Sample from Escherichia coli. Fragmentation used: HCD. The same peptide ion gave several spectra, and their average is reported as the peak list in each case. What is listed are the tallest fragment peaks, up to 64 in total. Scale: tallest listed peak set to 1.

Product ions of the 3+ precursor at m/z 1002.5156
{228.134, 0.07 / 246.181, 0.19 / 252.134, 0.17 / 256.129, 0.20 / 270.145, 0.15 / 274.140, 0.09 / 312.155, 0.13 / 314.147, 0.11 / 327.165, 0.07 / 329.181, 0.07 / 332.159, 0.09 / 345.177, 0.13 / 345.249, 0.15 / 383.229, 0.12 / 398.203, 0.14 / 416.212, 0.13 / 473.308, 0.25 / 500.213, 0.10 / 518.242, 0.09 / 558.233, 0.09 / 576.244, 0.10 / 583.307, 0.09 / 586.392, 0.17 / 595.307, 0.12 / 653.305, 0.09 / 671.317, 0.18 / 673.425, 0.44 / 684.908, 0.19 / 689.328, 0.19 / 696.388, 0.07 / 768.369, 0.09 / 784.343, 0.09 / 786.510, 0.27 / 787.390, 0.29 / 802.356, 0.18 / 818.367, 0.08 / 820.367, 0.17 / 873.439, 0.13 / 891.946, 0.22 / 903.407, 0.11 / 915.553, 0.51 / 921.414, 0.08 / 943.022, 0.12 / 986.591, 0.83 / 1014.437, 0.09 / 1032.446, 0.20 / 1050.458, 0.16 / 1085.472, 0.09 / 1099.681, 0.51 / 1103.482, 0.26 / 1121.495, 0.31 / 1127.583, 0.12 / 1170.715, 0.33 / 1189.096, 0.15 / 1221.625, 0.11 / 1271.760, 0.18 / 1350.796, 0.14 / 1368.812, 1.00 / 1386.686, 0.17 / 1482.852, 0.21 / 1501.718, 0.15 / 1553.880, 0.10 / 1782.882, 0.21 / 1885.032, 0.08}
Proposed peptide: TTAAAC[+57.0215]LMTEAPSFANPTALAELSIQVVK
Confidence: 0.99
Mods: carbamidomethylation on C6; Intensity explained: 78%; Bonds covered: 23 of 28; From protein: Aspartate--tRNA ligase (aspS, P21889); Residues: 557-585; Organism: Escherichia coli; Residues the ladder does not order: T1-A3, P12-F14, V28-K29
Fragment assignments: 228.13 (internal-QV); 246.18 (y2); 252.13 (internal-PTA-H2O); 256.13 (b3-H2O); 270.15 (internal-PTA); 274.14 (b3); 314.15 (internal-PSF-H2O); 327.17 (b4-H2O); 329.18 (internal-SIQ); 332.16 (internal-PSF); 345.18 (b4); 345.25 (y3); 383.23 (internal-PTAL); 398.20 (b5-H2O); 416.21 (b5); 473.31 (y4); 558.23 (b6-H2O); 576.24 (b6); 583.31 (internal-PTALAE); 586.39 (y5); 671.32 (b7-H2O); 673.43 (y6); 684.91 (y13^2+); 689.33 (b7); 786.51 (y7); 802.36 (b8-H2O); 820.37 (b8); 903.41 (b9-H2O); 915.55 (y8); 921.41 (b9); 943.02 (y18^2+); 986.59 (y9); 1032.45 (b10-H2O); 1050.46 (b10); 1099.68 (y10); 1103.48 (b11-H2O); 1121.50 (b11); 1170.72 (y11); 1271.76 (y12); 1350.80 (y13-H2O); 1368.81 (y13); 1482.85 (y14); 1553.88 (y15); 1885.03 (y18)